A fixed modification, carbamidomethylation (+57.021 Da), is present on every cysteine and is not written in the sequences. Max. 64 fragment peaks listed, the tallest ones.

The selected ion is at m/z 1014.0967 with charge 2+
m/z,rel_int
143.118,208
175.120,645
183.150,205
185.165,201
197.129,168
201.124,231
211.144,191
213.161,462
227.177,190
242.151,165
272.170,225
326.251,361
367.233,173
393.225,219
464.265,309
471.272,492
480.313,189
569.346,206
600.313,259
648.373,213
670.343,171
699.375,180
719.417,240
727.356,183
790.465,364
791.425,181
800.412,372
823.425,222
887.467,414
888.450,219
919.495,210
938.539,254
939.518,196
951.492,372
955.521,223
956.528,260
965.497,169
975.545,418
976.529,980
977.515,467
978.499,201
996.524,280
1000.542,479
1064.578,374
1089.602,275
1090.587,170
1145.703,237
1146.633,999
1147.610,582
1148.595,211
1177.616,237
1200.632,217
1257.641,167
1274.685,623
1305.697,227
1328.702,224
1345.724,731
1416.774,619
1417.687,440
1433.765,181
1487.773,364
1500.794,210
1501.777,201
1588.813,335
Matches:
1. VIILTAAAQGIGQ[Deamidated]AAALAFAR (confident, 98%)
Molecular formula: C92H155N25O26
Mass error: +10.5 ppm
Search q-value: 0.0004
Protein: Dehydrogenase/reductase SDR family member 6 (BDH2, Q9BUT1)
Taxon: Homo sapiens
Residues the ladder does not order: V1-I2, A16-L17, F19-A20
Ion assignments: 175.120: y1; 393.225: y3; 464.265: y4; 648.373: y6; 719.417: y7; 790.465: y8; 919.495: y9; 976.529: y10; 1089.602: y11; 1146.633: y12; 1274.685: y13; 1345.724: y14; 1416.774: y15; 1487.773: y16; 1588.813: y17; 213.161: b2; 1257.641: y13-NH3; 1328.702: y14-NH3; 185.165: a2; 227.177: int(II)

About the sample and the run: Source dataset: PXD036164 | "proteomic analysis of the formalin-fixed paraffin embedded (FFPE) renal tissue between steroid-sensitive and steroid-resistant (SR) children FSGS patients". Material from Homo sapiens was analysed. FFPE sections deparaffinized (xylene, ethanol series), lysed/reduced/alkylated at 99°C, trypsin digested, C18 desalted; EASY-nLC 1200 C18 75 min gradient on Q Exactive HF-X, DDA, HCD. Sample conditions: material: kidney biopsy, formalin-fixed paraffin-embedded; clinical group: focal segmental glomerulosclerosis (children). Digestion of the proteins employed trypsin. Spectra were acquired by HCD fragmentation.